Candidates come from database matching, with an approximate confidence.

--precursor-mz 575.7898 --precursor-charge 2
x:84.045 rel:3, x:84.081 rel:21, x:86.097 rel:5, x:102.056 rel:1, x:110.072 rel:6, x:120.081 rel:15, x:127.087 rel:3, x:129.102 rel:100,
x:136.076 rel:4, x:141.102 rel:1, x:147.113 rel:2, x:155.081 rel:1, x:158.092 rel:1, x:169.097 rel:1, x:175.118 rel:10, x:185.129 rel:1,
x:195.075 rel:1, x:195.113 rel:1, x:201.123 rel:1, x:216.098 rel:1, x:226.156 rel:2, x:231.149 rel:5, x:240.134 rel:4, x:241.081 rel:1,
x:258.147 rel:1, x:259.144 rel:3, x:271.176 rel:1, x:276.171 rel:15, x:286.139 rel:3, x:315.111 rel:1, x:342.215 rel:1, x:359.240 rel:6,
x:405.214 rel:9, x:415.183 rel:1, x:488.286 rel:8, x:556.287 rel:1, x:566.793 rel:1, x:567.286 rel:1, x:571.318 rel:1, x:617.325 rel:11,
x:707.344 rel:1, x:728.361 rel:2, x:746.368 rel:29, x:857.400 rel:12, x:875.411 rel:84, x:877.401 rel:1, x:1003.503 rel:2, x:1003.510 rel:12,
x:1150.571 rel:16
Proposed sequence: FKEEEEALR - 0.99
Modified residues: none | Elemental formula: C50H79N13O18 | Mass error: -1.4 ppm | Explained intensity: 63% | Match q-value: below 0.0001 | Residues the ladder does not order: A7-L8
What each peak is:
mz,ion
175.118,y1 +R
359.240,y3 +AL
488.286,y4 +E
617.325,y5 +E
746.368,y6 +E
875.411,y7 +E
1003.503,y8 +K
276.171,b2 +FK
405.214,b3 +E
158.092,y1-NH3
271.176,y2-NH3
342.215,y3-NH3
728.361,y6-H2O
857.400,y7-H2O
259.144,b2-NH3
1150.571,p
185.129,int AL
240.134,int KE-H2O
258.147,int KE
84.045,immonium E-H2O
84.081,immonium K-NH3
86.097,immonium L/I
102.056,immonium E
120.081,immonium F

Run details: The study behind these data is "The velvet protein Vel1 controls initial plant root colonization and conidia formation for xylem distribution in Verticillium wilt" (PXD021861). Taxonomy: Verticillium dahliae JR2. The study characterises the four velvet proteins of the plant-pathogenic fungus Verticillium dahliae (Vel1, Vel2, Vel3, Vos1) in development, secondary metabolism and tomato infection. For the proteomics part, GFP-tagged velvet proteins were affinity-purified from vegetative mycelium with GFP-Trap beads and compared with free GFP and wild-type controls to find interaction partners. Experimental condition: strain: JR2; material: mycelium; medium: potato dextrose medium; time: 72 h growth; extract: GFP-Trap affinity pull-down. Protease used: trypsin. Recorded on Q Exactive HF. Note that fragments of known charge are reported as if singly charged.